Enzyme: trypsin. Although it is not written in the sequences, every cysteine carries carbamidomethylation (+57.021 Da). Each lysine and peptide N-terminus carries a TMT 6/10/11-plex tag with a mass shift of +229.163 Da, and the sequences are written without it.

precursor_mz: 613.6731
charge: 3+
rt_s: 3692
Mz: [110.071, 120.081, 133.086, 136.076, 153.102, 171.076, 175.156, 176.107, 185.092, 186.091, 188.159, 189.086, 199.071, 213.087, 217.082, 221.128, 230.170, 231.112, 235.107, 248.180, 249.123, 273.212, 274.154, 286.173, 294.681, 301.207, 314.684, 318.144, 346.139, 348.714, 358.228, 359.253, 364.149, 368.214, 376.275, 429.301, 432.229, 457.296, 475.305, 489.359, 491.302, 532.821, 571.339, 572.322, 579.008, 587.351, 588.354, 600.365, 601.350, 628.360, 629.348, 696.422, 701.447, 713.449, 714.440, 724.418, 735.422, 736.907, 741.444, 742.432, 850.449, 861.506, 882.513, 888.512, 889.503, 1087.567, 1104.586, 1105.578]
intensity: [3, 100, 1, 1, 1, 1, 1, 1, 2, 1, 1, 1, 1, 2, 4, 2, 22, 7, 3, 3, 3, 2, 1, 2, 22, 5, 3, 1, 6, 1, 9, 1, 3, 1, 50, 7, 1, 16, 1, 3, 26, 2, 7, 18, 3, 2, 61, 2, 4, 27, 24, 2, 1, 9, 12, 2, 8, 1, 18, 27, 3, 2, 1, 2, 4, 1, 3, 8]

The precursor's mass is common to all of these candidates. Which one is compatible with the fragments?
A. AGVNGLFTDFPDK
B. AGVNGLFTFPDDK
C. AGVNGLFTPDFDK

Best fit: A

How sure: 0.99
Peaks accounted for: y1 (376.275), y2 (491.302), y3 (588.354), y3^2 (294.681), y4 (735.422), y4^2 (368.214), y5 (850.449), b1 (301.207), b2 (358.228), b3 (457.296), b4 (571.339), b5 (628.360), b6 (741.444), b7 (888.512), b9 (1104.586), b6-NH3 (724.418), b9-NH3 (1087.567), a1 (273.212), a3 (429.301), a5 (600.365), a6 (713.449), int PD-CO (185.092), int TD-CO (189.086), int TD-H2O (199.071), int PD (213.087), int TD (217.082), int FT-CO (221.128), int FT-H2O (231.112), int FT (249.123), int FTD-H2O (346.139), int FTD (364.149), Imm-F (120.081), whole tag (230.170)